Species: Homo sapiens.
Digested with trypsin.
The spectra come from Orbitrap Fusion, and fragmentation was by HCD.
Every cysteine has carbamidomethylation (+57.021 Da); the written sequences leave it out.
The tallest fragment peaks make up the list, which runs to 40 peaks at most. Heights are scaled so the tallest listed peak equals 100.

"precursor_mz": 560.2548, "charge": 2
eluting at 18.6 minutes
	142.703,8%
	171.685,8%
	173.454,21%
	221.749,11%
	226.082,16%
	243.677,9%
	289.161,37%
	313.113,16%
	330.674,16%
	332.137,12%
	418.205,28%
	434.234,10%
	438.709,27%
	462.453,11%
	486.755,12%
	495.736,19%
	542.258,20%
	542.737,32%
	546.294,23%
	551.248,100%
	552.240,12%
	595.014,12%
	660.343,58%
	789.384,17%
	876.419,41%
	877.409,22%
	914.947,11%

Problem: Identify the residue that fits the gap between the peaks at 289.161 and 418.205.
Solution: The spacing comes out at 129.044. That corresponds to glutamate (E), residue mass 129.043.

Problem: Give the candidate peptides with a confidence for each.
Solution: ENSENKENR
Certainty: confident
Close rivals: n/a

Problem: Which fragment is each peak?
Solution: b2-H2O = 226.082 | y2 = 289.161 | b3-H2O = 313.113 | y5²⁺ = 330.674 | y3 = 418.205 | y7²⁺ = 438.709 | y8²⁺ = 495.736 | y4 = 546.294 | precursor-H2O²⁺ = 551.248 | y5 = 660.343 | y6 = 789.384 | y7 = 876.419

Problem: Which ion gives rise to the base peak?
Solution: Assignment for m/z 551.248: precursor-H2O²⁺, i.e. the whole peptide after loss of water.